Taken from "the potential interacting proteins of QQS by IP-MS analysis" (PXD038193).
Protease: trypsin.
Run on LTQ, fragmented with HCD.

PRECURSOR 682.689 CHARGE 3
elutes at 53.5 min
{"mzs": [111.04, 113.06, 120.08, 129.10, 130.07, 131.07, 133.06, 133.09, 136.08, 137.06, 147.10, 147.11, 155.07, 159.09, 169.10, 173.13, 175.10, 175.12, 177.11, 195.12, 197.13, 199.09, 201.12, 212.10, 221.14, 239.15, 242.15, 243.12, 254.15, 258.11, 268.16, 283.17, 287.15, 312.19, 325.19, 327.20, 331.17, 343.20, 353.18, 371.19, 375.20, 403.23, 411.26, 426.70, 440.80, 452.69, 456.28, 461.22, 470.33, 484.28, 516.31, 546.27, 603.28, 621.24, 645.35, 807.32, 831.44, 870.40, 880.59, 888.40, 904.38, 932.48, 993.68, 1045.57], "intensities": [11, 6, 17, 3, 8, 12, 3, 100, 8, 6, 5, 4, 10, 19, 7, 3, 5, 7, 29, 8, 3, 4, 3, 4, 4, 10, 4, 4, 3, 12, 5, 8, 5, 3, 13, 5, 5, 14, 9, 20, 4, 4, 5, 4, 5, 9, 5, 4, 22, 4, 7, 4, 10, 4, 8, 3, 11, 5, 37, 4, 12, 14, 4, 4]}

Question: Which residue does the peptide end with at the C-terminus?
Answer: It is arginine (R).

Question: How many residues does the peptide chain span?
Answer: 18 residues.

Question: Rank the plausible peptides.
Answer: PAVYGDPTSLITWEIVER
ID confidence: 99%

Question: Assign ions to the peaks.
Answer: W immonium at 159.09; y7 at 932.48; y6 at 831.44; b6 at 603.28; y5 at 645.35; Y immonium at 136.08; y4 at 516.31; b2 at 169.10; y1 at 175.12; b9-H2O at 870.40; b3 at 268.16; y8 at 1045.57; y3 at 403.23; b9 at 888.40

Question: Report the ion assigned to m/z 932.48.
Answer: The ion at m/z 932.48 is y7, corresponding to the last 7 residues (TWEIVER), charge 1+.

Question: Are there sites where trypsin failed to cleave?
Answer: It has none.